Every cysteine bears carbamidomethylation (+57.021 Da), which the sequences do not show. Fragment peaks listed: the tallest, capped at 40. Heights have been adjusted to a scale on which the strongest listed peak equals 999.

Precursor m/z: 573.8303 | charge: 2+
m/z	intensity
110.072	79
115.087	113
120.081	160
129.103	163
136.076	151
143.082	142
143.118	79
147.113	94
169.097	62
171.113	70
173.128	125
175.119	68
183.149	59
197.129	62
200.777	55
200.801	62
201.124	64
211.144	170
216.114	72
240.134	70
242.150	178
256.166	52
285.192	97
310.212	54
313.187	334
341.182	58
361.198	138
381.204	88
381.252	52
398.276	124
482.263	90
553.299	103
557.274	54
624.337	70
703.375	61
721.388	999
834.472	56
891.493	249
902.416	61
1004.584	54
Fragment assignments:
| m/z | ion |
|---|---|
| 115.09 | a(2) |
| 120.08 | immonium F |
| 129.10 | y(1)-H2O |
| 143.08 | b(2) |
| 143.12 | int(LG-CO) |
| 147.11 | y(1) |
| 169.10 | int(PA) |
| 171.11 | int(LG) |
| 183.15 | int(LP-CO) |
| 211.14 | int(LP) |
| 240.13 | int(PAA) |
| 242.15 | int(ALG) |
| 256.17 | b(3) |
| 285.19 | a(4) |
| 313.19 | b(4) |
| 341.18 | int(PAAT) |
| 361.20 | y(7) 2+ |
| 381.25 | int(LGLP) |
| 482.26 | y(4) |
| 553.30 | y(5) |
| 624.34 | y(6) |
| 703.38 | y(7)-H2O |
| 721.39 | y(7) |
| 834.47 | y(8) |
| 891.49 | y(9) |
| 1004.58 | y(10) |
Suggested sequence: AALGLPAATSFK, 99%
PTMs: none
Calculated monoisotopic mass: 1145.6445 Da
Precursor mass error: +1.4 ppm
Share of listed intensity explained: 77%
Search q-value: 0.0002
Source protein: Bifunctional purine biosynthesis protein ATIC (GEV33_013507, A0A8J6H7R5)
Protein positions: 256-267
Neutral mass: 1145.646 Da

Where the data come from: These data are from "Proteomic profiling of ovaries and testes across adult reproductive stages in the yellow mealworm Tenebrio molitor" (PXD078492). Sample: Tenebrio molitor. The sample: material: ovary; time: 1 days post-eclosion. Digestion enzyme: trypsin. For these measurements the instrument was Q Exactive HF and fragmentation was done by HCD.